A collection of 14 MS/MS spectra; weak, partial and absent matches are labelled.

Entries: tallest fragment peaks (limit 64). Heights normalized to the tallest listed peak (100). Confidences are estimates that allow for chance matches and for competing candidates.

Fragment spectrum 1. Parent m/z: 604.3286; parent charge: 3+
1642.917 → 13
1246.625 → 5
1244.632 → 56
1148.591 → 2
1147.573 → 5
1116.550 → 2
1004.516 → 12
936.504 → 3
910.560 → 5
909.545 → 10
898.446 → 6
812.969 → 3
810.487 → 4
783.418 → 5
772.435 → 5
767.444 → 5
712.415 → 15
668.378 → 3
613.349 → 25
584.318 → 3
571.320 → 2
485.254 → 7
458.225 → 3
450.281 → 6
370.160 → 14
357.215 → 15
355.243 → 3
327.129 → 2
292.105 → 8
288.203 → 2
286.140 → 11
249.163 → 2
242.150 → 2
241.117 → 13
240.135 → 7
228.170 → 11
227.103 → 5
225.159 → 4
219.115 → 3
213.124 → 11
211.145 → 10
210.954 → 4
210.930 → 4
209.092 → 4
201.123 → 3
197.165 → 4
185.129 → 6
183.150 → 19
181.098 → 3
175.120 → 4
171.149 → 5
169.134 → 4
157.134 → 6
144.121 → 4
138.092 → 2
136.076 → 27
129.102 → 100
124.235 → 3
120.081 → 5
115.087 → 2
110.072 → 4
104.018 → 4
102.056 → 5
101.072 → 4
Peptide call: VKEPLPE[Methyl]EYVYFRK
Conf.: fairly confident
PTMs: methylation on E7 | Calculated monoisotopic mass: 1809.9665 Da | Backbone bonds with an ion: 9 of 13
Identified fragments:
129.102	y1-H2O
1244.632	y9
136.076	Imm-Y
613.349	y4
357.215	b3
712.415	y5
370.160	int(PE[Methyl]E)
1004.516	y7
228.170	b2
211.145	b2-NH3
450.281	y3
1147.573	y8
120.081	Imm-F
783.418	y12-H2O++
102.056	Imm-E
936.504	b8

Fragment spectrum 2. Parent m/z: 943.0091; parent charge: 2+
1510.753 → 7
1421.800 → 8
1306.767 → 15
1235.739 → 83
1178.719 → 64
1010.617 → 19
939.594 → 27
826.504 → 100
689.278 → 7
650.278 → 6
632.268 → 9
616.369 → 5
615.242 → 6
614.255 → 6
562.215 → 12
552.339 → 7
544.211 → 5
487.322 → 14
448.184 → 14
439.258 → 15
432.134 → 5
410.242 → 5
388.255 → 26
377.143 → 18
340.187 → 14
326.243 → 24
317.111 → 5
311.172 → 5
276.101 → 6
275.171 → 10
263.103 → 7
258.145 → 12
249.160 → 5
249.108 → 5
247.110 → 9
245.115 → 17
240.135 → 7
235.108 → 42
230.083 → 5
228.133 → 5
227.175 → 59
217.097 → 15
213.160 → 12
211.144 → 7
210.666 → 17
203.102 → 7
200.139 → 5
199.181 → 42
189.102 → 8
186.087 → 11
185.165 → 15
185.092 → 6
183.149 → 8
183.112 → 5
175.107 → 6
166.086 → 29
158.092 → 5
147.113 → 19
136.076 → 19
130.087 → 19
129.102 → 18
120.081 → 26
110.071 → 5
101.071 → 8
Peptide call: TTNFN[Deamidated]AGPAALPLEVLQK
Conf.: leaning
Alternatives: TTN[Deamidated]FNAGPAALPLEVLQK (doubtful)
The peaks do not settle the modification site.
Identified fragments under the best match:
826.504	y7
1235.739	y12
1178.719	y11
235.108	int(FN[Deamidated]-CO)
939.594	y8
120.081	Imm-F
388.255	y3
130.087	y1-NH3
1010.617	y9
147.113	y1
129.102	y1-H2O
377.143	int(NFN[Deamidated])
1306.767	y13
185.165	int(VL-CO)
439.258	int(PLEV)
340.187	int(PLE)
448.184	int(NFN[Deamidated]A)
487.322	y4
562.215	b5-NH3
213.160	int(VL)
258.145	y2-NH3
275.171	y2
632.268	b6-H2O
1421.800	y14
101.071	Imm-Q
183.149	int(LP-CO)
552.339	int(PLEVL)
211.144	int(LP)
240.135	int(PAA)
263.103	int(FN[Deamidated])
689.278	b7-H2O
203.102	b2
185.092	b2-H2O
650.278	b6
175.107	a2
616.369	y5

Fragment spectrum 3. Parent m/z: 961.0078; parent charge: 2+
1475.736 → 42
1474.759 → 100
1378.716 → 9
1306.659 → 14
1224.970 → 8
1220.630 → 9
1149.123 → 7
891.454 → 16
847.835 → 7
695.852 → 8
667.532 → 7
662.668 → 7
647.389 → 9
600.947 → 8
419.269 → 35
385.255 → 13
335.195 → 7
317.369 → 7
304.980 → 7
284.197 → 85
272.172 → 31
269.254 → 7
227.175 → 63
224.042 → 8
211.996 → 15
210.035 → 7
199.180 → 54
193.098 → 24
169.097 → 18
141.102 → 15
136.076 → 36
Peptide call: no reliable match

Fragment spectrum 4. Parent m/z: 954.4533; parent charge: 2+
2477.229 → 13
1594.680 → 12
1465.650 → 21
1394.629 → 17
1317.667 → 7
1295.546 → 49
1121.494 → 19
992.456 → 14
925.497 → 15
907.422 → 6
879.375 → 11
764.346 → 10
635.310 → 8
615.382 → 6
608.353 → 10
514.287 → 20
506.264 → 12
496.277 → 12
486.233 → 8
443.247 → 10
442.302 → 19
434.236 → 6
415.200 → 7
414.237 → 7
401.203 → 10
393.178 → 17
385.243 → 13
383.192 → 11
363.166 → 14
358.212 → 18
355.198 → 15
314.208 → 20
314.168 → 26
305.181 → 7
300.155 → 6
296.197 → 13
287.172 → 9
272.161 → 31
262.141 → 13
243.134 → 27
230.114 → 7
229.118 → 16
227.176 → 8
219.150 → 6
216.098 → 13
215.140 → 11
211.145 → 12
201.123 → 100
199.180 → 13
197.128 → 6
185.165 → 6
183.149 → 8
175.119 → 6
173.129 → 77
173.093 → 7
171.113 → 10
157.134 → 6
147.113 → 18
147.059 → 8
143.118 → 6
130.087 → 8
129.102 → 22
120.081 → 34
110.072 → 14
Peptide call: SLIEAVC[+71.0371]ELDEELMDK
Conf.: fairly confident
Identified fragments:
201.123	b2
173.129	a2
1295.546	y10
243.134	int(IE)
129.102	y1-H2O
1465.650	y12
514.287	b5
314.208	b3
1121.494	y9
147.113	y1
393.178	y3
1394.629	y11
229.118	int(LD)
992.456	y8
262.141	y2
199.180	int(LI-CO)
296.197	b3-H2O
1594.680	y13
506.264	y4
496.277	b5-H2O
215.140	int(IE-CO)
879.375	y7
443.247	b4
764.346	y6
171.113	int(AV)
635.310	y5
227.176	int(LI)
130.087	y1-NH3
143.118	int(AV-CO)
300.155	int(EAV)

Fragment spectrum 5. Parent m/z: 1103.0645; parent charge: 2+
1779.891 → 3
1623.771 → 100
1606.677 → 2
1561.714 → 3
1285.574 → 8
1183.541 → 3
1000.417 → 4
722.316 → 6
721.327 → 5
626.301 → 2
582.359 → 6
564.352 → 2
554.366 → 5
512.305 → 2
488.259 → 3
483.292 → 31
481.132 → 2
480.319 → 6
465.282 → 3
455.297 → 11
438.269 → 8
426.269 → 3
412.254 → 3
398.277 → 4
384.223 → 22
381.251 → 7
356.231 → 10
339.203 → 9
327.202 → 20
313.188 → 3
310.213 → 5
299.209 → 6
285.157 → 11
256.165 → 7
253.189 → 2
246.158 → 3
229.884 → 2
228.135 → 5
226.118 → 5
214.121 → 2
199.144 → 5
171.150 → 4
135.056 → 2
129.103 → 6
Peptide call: VVAGVGVPQ[+0.9840]ITAIYDC[+71.0371]ATEAR
Conf.: doubtful
Identified fragments:
1623.771	y14
483.292	b6
327.202	b4
455.297	a6
285.157	int(AGVG)
256.165	int(VGV)
299.209	a4
582.359	b7
199.144	b2
228.135	int(VAG)
721.327	y6
554.366	a7
171.150	a2
398.277	a5
246.158	y2
313.188	int(GVGV)
426.269	b5
465.282	b6-H2O
1183.541	y10
564.352	b7-H2O
214.121	int(GVG)

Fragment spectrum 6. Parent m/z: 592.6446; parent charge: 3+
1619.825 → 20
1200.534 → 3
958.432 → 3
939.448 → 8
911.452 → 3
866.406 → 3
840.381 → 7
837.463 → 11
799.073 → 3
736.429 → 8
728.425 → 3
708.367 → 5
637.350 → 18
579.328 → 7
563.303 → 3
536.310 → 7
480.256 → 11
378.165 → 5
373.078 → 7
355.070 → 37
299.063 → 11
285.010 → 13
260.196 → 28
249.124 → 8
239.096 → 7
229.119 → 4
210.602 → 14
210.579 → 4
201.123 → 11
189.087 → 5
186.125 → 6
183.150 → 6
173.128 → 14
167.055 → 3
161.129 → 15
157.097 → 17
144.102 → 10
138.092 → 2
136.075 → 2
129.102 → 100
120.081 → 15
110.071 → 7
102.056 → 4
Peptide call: no reliable match

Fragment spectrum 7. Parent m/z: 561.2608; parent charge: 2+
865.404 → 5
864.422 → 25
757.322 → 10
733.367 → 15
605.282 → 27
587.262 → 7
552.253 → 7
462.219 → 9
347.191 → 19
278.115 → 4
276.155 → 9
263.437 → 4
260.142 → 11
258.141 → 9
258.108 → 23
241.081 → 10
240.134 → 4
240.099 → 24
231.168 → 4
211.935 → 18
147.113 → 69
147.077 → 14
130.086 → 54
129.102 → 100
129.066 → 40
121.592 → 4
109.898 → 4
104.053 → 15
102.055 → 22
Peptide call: EQMKE[Methyl]DAEK
Conf.: fairly confident
PTMs: methylation on E5 | Calculated monoisotopic mass: 1120.5070 Da | Backbone bonds with an ion: 7 of 8
Identified fragments:
129.102	y1-H2O
147.113	y1
130.086	y1-NH3
605.282	y5
240.099	b2-H2O
258.108	b2
102.055	a1
347.191	y3
733.367	y6
104.053	Imm-M
260.142	int(MK)
757.322	b6-H2O
241.081	b2-NH3
462.219	y4
258.141	y2-H2O
276.155	y2
552.253	prec-H2O++
587.262	y5-H2O

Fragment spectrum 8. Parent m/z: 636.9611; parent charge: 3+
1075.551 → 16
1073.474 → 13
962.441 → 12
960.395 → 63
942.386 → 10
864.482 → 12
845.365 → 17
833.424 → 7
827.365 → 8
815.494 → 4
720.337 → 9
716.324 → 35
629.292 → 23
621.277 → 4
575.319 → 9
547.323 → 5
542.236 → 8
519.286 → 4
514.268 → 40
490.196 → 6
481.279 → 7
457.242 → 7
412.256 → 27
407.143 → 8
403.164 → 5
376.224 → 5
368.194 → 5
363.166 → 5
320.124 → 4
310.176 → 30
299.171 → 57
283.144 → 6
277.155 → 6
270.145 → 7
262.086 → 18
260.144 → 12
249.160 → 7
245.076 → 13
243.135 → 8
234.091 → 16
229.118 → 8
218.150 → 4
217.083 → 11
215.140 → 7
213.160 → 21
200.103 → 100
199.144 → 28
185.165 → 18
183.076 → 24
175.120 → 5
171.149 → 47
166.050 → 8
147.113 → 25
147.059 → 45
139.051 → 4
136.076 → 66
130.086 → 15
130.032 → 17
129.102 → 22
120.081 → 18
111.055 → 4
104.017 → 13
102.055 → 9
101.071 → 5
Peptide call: AQVLYSC[+71.0371]IDESN[+0.9840]GFYK
Conf.: fairly confident
Identified fragments:
200.103	b2
136.076	Imm-Y
960.395	y8
299.171	b3
514.268	y4
716.324	y6
310.176	y2
412.256	b4
147.113	y1
183.076	b2-NH3
629.292	y5
129.102	y1-H2O
213.160	int(VL)
120.081	Imm-F
262.086	int(SC[+71.0371])
185.165	int(VL-CO)
845.365	y7
234.091	int(SC[+71.0371]-CO)
130.086	y1-NH3
245.076	int(DE)
1073.474	y9
217.083	int(ES)
942.386	y8-H2O
102.055	Imm-E
575.319	b5
229.118	int(ID)
457.242	y3
249.160	int(LY-CO)
490.196	int(SC[+71.0371]ID)
277.155	int(LY)
376.224	int(VLY)
101.071	Imm-Q
403.164	int(C[+71.0371]ID)
547.323	a5
320.124	int(N[+0.9840]GF)

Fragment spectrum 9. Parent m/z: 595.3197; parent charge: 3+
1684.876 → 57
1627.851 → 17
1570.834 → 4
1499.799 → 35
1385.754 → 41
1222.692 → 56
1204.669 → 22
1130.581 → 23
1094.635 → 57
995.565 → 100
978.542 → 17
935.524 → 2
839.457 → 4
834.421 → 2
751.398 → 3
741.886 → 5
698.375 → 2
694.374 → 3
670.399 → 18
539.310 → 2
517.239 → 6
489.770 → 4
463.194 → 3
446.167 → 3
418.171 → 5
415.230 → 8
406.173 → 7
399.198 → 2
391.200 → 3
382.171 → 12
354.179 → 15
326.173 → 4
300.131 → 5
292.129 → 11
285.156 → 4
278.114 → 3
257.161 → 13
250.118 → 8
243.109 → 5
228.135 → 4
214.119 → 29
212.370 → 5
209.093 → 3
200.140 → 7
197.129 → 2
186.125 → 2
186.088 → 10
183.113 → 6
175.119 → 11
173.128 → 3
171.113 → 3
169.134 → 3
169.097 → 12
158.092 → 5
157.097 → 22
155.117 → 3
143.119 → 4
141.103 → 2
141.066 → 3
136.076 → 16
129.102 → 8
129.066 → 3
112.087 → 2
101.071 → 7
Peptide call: VGGANYQVPVEVRPE[Methyl]R
Conf.: fairly confident
PTMs: methylation on E15 | Calculated monoisotopic mass: 1782.9377 Da | Backbone bonds with an ion: 11 of 15
Identified fragments:
995.565	y8
1684.876	y15
1094.635	y9
1222.692	y10
1385.754	y11
1499.799	y12
214.119	b3
157.097	b2
670.399	y5
1627.851	y14
978.542	y8-NH3
136.076	Imm-Y
257.161	a4
382.171	b5-NH3
175.119	y1
292.129	int(YQ)
186.088	int(AN)
129.102	a2
250.118	int(NY-CO)
415.230	y3
200.140	int(QV-CO)
406.173	int(NYQ)
101.071	Imm-Q
243.109	int(GAN)
158.092	y1-NH3
741.886	y12-NH3++
300.131	int(GGAN)
228.135	int(QV)
326.173	int(PVE)
489.770	y8-NH3++
285.156	b4
1570.834	y13
129.066	int(GA)
278.114	int(NY)
169.134	int(VP-CO)
391.200	int(YQV)
186.125	a3
197.129	int(VP)
539.310	y9-NH3++
112.087	Imm-R-NH3
399.198	b5

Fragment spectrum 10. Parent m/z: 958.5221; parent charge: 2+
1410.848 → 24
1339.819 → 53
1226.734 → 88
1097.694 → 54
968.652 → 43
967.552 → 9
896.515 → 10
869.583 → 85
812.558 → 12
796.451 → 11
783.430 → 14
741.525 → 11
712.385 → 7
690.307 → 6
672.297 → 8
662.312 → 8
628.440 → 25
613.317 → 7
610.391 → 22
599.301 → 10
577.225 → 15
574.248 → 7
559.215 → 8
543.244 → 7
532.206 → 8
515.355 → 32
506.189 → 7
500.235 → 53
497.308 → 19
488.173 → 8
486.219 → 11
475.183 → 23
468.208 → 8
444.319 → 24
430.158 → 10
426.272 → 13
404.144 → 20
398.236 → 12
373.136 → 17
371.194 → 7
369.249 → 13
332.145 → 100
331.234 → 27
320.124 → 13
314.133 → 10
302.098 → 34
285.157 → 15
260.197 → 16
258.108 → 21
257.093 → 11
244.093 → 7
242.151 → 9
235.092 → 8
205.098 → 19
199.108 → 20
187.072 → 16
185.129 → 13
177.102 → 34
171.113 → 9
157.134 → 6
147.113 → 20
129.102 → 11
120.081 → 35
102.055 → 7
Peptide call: unassigned

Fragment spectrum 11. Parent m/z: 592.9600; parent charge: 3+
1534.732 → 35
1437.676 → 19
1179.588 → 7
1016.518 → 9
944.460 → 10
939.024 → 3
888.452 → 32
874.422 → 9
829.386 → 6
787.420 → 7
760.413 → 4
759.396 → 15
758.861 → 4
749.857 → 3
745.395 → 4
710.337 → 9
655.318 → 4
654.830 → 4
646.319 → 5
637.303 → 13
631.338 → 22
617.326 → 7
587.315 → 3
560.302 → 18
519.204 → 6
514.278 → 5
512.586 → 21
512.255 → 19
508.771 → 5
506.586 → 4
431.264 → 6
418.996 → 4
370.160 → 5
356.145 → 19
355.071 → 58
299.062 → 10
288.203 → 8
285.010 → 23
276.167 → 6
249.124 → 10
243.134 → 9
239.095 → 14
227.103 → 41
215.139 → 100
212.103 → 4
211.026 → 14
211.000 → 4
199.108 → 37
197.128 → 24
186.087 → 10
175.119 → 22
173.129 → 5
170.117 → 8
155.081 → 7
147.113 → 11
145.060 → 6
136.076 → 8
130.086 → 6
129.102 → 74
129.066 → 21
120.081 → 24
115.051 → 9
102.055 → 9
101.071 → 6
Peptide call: EIPEEYKEQAEE[Methyl]LR
Conf.: fairly confident
PTMs: methylation on E12 | Calculated monoisotopic mass: 1775.8578 Da | Backbone bonds with an ion: 12 of 13
Identified fragments:
215.139	a2
1534.732	y12
888.452	y7
631.338	y5
175.119	y1
1437.676	y11
356.145	int(PEE)
560.302	y4
759.396	y6
243.134	b2
710.337	y11-H2O++
1016.518	y8
102.055	a1
288.203	y2
136.076	Imm-Y
1179.588	y9
101.071	Imm-Q
431.264	y3
519.204	int(PEEY)
508.771	y8++
646.319	y10-NH3++
654.830	y10++
758.861	y12-H2O++

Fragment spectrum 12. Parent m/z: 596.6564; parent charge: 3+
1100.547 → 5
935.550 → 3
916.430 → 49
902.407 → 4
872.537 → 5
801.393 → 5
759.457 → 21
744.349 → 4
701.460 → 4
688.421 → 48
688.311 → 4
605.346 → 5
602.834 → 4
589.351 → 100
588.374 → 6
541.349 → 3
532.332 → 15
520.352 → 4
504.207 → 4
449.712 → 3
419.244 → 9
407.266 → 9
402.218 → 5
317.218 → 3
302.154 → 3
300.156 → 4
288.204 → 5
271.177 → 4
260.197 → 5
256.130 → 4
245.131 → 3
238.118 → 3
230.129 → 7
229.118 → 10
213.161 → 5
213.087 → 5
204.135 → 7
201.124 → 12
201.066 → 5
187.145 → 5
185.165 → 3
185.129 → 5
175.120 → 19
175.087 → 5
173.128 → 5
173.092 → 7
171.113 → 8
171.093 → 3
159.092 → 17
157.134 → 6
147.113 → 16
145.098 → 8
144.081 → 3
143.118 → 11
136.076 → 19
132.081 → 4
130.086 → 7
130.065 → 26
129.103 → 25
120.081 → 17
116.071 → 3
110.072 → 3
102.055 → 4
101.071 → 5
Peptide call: ATKE[Methyl]DEIDLAVGIMLR
Conf.: doubtful
Alternatives: ATKEDE[Methyl]IDLAVGIMLR (doubtful); ATKED[Methyl]EIDLAVGIMLR (doubtful)
The peaks do not settle the modification site.
Identified fragments under the best match:
589.351	y5
916.430	b8
688.421	y6
759.457	y7
175.120	y1
532.332	y4
201.124	int(ID-CO)
143.118	int(AV-CO)
229.118	int(ID)
419.244	y3
171.113	int(AV)
145.098	a2
173.092	b2
157.134	int(LA-CO)
1100.547	b10
288.204	y2
872.537	y8
801.393	b7
402.218	y3-NH3
185.129	int(LA)
102.055	Imm-E
271.177	y2-NH3
688.311	b6
300.156	int(DLA)
245.131	int(IM)
302.154	int(GIM)
449.712	b8-H2O++

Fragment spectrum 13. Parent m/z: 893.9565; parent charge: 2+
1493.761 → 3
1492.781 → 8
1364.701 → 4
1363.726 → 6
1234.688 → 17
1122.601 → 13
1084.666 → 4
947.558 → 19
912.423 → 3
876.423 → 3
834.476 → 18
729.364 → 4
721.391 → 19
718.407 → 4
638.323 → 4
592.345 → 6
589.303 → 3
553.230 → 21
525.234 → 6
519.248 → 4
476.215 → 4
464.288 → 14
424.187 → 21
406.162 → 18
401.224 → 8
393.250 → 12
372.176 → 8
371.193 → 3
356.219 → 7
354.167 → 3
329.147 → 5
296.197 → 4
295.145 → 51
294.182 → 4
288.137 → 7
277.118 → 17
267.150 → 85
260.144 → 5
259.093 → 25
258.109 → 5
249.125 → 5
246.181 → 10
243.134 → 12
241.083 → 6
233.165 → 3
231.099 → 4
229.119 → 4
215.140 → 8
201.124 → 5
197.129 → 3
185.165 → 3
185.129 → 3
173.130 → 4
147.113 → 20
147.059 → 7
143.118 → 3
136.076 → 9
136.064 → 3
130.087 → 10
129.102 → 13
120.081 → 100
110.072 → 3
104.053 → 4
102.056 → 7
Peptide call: not identified

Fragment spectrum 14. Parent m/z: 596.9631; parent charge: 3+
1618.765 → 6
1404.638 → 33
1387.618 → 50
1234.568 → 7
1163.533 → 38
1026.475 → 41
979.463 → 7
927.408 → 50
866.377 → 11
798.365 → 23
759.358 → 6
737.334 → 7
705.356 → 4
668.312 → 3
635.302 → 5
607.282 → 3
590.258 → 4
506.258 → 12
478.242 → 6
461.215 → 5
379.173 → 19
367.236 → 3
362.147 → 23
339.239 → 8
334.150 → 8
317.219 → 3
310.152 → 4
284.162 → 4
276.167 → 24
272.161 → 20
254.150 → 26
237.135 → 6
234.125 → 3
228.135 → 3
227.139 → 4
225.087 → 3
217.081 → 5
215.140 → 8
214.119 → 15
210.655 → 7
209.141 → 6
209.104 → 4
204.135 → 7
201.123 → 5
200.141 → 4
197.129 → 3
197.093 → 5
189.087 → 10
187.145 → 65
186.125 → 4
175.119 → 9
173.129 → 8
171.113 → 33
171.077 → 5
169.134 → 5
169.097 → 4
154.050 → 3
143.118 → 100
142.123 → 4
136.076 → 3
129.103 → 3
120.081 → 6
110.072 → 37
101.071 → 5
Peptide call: GITIS[Dehydrated]TAHVEYETETR
Conf.: leaning
Alternatives: GITIST[Dehydrated]AHVEYETETR (doubtful)
The peaks do not settle the modification site.
Identified fragments under the best match:
143.118	a2
187.145	int(IT-CO)
1387.618	y12-NH3
927.408	y7
1026.475	y8
1163.533	y9
110.072	Imm-H
171.113	b2
1404.638	y12
254.150	b3-H2O
276.167	y2
798.365	y6
272.161	b3
379.173	int(S[Dehydrated]TAH)
506.258	y4
175.119	y1
215.140	int(IT)
1234.568	y10
1618.765	y14
209.141	int(HV-CO)
237.135	int(HV)
759.358	y13++
635.302	y5
171.077	int(S[Dehydrated]T)
284.162	int(TIS[Dehydrated])
310.152	int(TAH)
209.104	int(AH)
197.129	int(IT-H2O)
136.076	Imm-Y
668.312	y11++
367.236	b4-H2O

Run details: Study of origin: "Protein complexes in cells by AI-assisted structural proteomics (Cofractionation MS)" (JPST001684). Sample source (organism): Bacillus subtilis subsp. subtilis str. 168. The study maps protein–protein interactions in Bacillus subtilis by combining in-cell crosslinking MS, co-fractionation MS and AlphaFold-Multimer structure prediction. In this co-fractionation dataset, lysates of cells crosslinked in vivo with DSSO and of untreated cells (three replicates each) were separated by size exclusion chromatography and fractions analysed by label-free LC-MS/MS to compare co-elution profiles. Digestion: trypsin. MS used: Q Exactive.